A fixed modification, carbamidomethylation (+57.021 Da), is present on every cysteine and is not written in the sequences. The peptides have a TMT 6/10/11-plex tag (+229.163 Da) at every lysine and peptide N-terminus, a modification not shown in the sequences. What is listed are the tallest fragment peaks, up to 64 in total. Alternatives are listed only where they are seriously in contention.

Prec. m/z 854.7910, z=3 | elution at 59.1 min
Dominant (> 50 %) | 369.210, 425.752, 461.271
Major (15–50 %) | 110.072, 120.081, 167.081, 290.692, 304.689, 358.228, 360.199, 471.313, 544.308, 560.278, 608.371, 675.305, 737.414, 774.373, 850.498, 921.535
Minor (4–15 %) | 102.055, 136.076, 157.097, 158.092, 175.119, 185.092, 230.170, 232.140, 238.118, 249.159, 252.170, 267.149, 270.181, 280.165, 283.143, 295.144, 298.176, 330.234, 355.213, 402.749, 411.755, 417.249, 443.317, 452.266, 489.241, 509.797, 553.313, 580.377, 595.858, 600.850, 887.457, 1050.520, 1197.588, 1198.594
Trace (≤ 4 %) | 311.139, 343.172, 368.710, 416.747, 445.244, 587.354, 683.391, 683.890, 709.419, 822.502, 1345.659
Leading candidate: QLHELAPSIFFYLVDAEQGR
How sure: confident, 99%
Elemental formula: C116[13C]4H181N28[15N]O33 | Precursor error: +1.2 ppm | Intensity explained: 88% | Protein's organism: Mus musculus | Precursor neutral mass: 2561.351 Da | Order not fixed by the main ion series: I9-F10
Assignments:
  102.06 imm. E
  110.07 imm. H
  120.08 imm. F
  136.08 imm. Y
  157.10 PS-CO internal
  158.09 y1-NH3
  167.08 PS-H2O internal
  175.12 y1
  185.09 PS internal
  230.17 whole tag
  232.14 y2
  267.15 FF-CO internal
  280.17 PSI-H2O internal
  283.14 FY-CO internal
  295.14 FF internal
  298.18 PSI internal
  304.69 b3 2+
  311.14 FY internal
  330.23 a1
  343.17 y3-NH3
  358.23 b1
  360.20 y3
  369.21 b4 2+
  416.75 b5-H2O 2+
  425.75 b5 2+
  443.32 a2
  445.24 PSIF internal
  452.27 b6-H2O 2+
  461.27 b6 2+
  471.31 b2
  489.24 y4
  509.80 b7 2+
  544.31 b8-H2O 2+
  553.31 b8 2+
  560.28 y5
  580.38 a3
  600.85 b9-H2O 2+
  608.37 b3
  675.31 y6
  683.39 b10 2+
  683.89 b10 2+ iso1
  709.42 a4
  737.41 b4
  774.37 y7
  822.50 a5
  850.50 b5
  887.46 y8
  921.54 b6
  1050.52 y9
  1197.59 y10
  1198.59 y10 iso1

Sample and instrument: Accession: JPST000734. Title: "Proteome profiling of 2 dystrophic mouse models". Source organism: Mus musculus. Proteome profiling of tibialis anterior muscle from wild-type C57BL/6 mice and two dystrophin-deficient Duchenne muscular dystrophy models (mdx and mdx52) at three ages, with three mice per group. Each age was analysed as one TMT10 set containing all three genotypes, then fractionated by peptide isoelectric focusing. The sample: strain: C57BL/6 background; material: tibialis anterior muscle; health: mixed: healthy and Duchenne muscular dystrophy models; multiplexed genotypes: wild type, mdx, mdx52 (3 mice each); fraction: IEF fraction 59. Digest: trypsin. Acquisition details: instrument Q Exactive, fragmentation HCD.